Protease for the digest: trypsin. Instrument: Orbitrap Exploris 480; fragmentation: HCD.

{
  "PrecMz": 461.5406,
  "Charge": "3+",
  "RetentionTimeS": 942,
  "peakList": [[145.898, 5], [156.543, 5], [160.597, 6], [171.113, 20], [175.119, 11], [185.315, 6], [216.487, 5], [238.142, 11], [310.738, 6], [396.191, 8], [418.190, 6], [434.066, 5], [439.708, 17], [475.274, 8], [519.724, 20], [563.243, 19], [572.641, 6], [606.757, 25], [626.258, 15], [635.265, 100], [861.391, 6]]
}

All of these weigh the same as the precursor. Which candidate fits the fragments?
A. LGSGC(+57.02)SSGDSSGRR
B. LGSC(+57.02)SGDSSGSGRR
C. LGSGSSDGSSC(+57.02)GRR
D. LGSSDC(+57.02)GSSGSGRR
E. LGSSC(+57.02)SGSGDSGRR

E, that is, LGSSC(+57.02)SGSGDSGRR. Ion matches (b and y): 7 for A, 8 for B, 5 for C, 8 for D and 10 for E.

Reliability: confident, 99%
Peaks accounted for:
- b2, 171.113
- y1, 175.119
- y4 2+, 238.142
- y8 2+, 396.191
- y9 2+, 439.708
- y4, 475.274
- y10 2+, 519.724
- y11 2+, 563.243
- y12 2+, 606.757
- y13-H2O 2+, 626.258
- y13 2+, 635.265
- y9-NH3, 861.391